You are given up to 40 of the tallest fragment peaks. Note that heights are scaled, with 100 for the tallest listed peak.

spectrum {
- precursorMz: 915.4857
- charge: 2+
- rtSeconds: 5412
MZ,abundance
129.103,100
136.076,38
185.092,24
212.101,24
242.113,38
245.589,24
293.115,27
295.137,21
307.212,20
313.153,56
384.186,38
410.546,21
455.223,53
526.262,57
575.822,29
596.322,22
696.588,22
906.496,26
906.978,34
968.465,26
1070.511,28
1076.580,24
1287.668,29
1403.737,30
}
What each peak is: y10++ = 596.32, b2 = 185.09, b3 = 242.11, b4 = 313.15, b5 = 384.19, b6 = 455.22, b7 = 526.26, y11-NH3 = 1287.67, b4-H2O = 295.14, parent-H2O++ = 906.50, parent-NH3++ = 906.98
Suggested sequence: [Acetyl]-AAGAAAALAFLNQESRAR - 90%
Modifications: acetylation on the N-terminus | Chemical formula: C78H128N26O25 | Monoisotopic mass: 1828.9544 Da | Precursor error: +1.3 ppm | Bonds covered: 7 of 17 | Protein: Nucleoplasmin-3 (Npm3, Q9CPP0) | Residues: 2-19

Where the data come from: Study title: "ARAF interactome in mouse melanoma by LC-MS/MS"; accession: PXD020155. Species sampled: Mus musculus. NP40 lysis; anti-ARAF immunoprecipitation with protein-A magnetic beads; on-bead trypsin/LysC digestion; C18 StageTip desalting; nanoLC on a 50 cm C18 column; Q Exactive HF-X, data-dependent top-20 HCD, label-free. The sample: strain: NRAS-mutated mouse melanoma cells; material: cultured melanoma cells; medium: HAM F-12 with 10% fetal bovine serum; extract: anti-ARAF immunoprecipitation, on-bead tryptic digest. The peptides result from digestion with trypsin. Recorded with HCD fragmentation (instrument: Q Exactive HF-X).